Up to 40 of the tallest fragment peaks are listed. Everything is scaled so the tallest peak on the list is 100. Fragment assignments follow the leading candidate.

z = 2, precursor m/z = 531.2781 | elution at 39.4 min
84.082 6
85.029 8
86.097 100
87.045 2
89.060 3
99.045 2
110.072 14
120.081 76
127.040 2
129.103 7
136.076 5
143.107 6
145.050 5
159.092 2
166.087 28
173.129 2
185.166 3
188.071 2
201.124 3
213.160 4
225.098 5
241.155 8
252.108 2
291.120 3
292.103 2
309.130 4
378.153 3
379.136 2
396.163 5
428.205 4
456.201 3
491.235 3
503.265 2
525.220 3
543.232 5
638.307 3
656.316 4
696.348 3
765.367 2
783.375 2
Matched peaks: y1 at 166.09, y4 at 503.27, b2 at 241.16, b6 at 696.35, b7 at 783.38, y6-H2O at 656.32, b7-H2O at 765.37, a2 at 213.16, int. SL-CO at 173.13, int. SL at 201.12, int. HS at 225.10, int. NH at 252.11, int. GNH at 309.13, int. GNHS at 396.16, int. FGNH at 456.20, Imm-L/I at 86.10, Imm-H at 110.07, Imm-F at 120.08
Possible identities: {"[+27.9949]-VIFGNHSLF": 0.90}
PTMs: formylation on the N-terminus
Elemental formula: C51H72N12O13
Theoretical neutral mass: 1060.5342 Da
Bonds covered: 5 of 8
Organism: Nitrospira moscoviensis

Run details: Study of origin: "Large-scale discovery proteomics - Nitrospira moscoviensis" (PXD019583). organism=Nitrospira moscoviensis. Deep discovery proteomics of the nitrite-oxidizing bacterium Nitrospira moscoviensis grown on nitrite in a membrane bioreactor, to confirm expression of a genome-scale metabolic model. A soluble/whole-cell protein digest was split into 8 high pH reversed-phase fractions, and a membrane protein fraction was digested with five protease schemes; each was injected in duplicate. Proteolytic enzyme: chymotrypsin. Acquisition was done on Q Exactive.